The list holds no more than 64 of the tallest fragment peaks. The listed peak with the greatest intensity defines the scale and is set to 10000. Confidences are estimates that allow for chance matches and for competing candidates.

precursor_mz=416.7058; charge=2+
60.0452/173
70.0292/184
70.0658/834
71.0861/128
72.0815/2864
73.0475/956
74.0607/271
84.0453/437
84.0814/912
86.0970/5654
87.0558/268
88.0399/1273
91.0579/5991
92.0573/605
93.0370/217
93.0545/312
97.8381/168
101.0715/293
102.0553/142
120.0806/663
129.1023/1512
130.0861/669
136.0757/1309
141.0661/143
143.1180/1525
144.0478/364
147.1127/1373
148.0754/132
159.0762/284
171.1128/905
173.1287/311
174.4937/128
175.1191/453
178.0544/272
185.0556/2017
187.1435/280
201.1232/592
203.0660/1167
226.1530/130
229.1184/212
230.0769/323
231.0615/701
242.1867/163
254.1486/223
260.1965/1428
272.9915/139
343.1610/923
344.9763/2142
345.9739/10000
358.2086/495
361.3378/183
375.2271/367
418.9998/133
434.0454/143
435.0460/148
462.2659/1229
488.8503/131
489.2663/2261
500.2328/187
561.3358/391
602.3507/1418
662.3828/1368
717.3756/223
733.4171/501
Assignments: y1+ at 147.1127; y2+ at 260.1965; y3+ at 375.2271; y4+ at 489.2663; y5+ at 602.3507; y6+ at 717.3756; b2+ at 231.0615; y1-H2O+ at 129.1023; y1-NH3+ at 130.0861; y2-H2O+ at 242.1867; a1+ at 88.0399; a2+ at 203.0660; DIN internal at 343.1610; immonium K-NH3 at 84.0814; immonium L/I at 86.0970; immonium N at 87.0558
Match: DDINDLK
Assignment confidence: very high, 99%
Precursor error: -0.4 ppm; Explained intensity: 33%; Bonds covered: 6 of 6; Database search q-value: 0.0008; Order not fixed by the main ion series: none

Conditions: Source species: Flavobacterium johnsoniae. The digest was prepared with trypsin. Acquisition was done on Q Exactive Plus. Fragments with a clear isotope pattern were recalculated as singly charged ions.